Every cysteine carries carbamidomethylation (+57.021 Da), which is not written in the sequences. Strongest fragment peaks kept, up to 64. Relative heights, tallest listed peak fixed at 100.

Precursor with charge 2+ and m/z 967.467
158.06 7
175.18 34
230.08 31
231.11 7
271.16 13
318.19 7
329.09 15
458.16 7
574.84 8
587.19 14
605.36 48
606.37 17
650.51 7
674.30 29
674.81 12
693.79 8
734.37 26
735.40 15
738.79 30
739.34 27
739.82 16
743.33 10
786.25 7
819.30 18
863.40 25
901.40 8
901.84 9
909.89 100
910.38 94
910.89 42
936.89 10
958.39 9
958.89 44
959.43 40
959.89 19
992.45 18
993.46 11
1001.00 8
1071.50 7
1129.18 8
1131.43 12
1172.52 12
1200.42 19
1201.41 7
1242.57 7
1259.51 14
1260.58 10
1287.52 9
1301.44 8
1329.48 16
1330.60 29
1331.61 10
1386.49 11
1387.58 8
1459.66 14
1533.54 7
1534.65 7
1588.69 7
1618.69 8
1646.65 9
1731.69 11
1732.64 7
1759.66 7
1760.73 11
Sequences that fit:
1) DNVEEAQREEEGFIIR 99%
Molecular formula: C81H128N24O31
Monoisotopic mass: 1932.9177 Da
Explained intensity: 65%
Bonds covered: 14 of 15
Organism: Trichodesmium erythraeum
Order not shown by the fragments: A6-Q7
Labelled peaks:
ion	m/z
y15^2	909.89
y5	605.36
prec-H2O^2	958.89
prec-NH3^2	959.43
y1	175.18
b2	230.08
y12^2	738.79
y11-NH3	1330.60
y11^2	674.30
y6	734.37
y7	863.40
b10	1200.42
y8	992.45
y5 iso1	606.37
b11	1329.48
b3	329.09
y6 iso1	735.40
y12-NH3	1459.66
y10-NH3	1259.51
b5	587.19
y2-NH3	271.16
y8 iso1	993.46
b12	1386.49
y11-NH3 iso1	1331.61
y10-NH3 iso1	1260.58
b14	1646.65
b12^2	693.79
a14	1618.69
y9^2	574.84
b12 iso1	1387.58
b13	1533.54
b4	458.16
b13 iso1	1534.65
y13-NH3	1588.69
b15	1759.66
b7	786.25
b9	1071.50
b10 iso1	1201.41
y1-NH3	158.06

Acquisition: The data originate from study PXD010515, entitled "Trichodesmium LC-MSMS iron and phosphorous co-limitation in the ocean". In terms of species, the sample is from Trichodesmium erythraeum IMS101. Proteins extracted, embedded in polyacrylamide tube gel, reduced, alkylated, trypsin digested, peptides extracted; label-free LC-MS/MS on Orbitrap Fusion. The peptides come from proteins digested with trypsin. The spectra were recorded on Orbitrap Fusion. Fragment m/z values are accurate only to about 0.5.